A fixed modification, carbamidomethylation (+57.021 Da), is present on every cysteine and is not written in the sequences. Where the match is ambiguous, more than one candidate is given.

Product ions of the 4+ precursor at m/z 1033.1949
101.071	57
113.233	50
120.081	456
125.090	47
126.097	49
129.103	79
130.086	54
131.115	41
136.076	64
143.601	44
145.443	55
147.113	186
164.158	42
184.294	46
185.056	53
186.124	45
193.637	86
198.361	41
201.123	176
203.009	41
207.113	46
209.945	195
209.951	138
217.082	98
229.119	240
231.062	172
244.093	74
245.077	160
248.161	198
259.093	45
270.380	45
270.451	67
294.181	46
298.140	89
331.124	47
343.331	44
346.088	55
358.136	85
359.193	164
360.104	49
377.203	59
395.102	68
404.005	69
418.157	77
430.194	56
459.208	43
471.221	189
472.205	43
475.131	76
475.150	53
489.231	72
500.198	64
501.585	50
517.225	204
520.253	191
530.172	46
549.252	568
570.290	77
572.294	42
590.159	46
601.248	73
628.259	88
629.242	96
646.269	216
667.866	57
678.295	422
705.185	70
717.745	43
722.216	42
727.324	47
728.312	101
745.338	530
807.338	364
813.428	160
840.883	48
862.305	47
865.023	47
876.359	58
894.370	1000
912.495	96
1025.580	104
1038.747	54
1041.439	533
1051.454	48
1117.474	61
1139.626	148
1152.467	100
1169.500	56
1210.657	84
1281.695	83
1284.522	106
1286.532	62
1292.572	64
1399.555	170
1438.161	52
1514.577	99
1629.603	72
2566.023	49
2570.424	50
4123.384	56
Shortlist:
#1 VESSENVPSPTHPPVVINAADDDEDDDDQFSEEGDETK isolated at M+1 (0.90)
Modified residues: none
Source protein: Zinc finger CCCH domain-containing protein 11A (ZC3H11A, O75152)
Protein's organism: Homo sapiens
Measured neutral mass: 4128.750 Da (M+1 peak)
Interpreted peaks: imm Q 101.071, imm F 120.081, y1-H2O 129.103, y1-NH3 130.086, y1 147.113, a2 201.123, ES internal 217.082, b2 229.119, DD internal 231.062, EN internal 244.093, DE internal 245.077, y2 248.161, EE internal 259.093, PPV internal 294.181, b3-H2O 298.140, SEN internal 331.124, DDD internal 346.088, y3-H2O 359.193, DDE internal 360.104, y3 377.203, SSEN internal 418.157, SENV internal 430.194, DDDE internal 475.131, PSPTH internal 520.253, y5 549.252, b6-H2O 628.259, b6-NH3 629.242, b6 646.269, y6 678.295, b7-H2O 727.324, b7-NH3 728.312, b7 745.338, y7 807.338, y8-H2O 876.359, y8 894.370, y9 1041.439, y10-NH3 1152.467, y10 1169.500, y11 1284.522, y12 1399.555, y13 1514.577, y14 1629.603

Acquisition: The sample under study is from Homo sapiens. Sample details: material: T lymphocyte nuclei; silac mix: resting vs IL-2 stimulated 5 min. The protease here was trypsin. Which fragmentation method? HCD.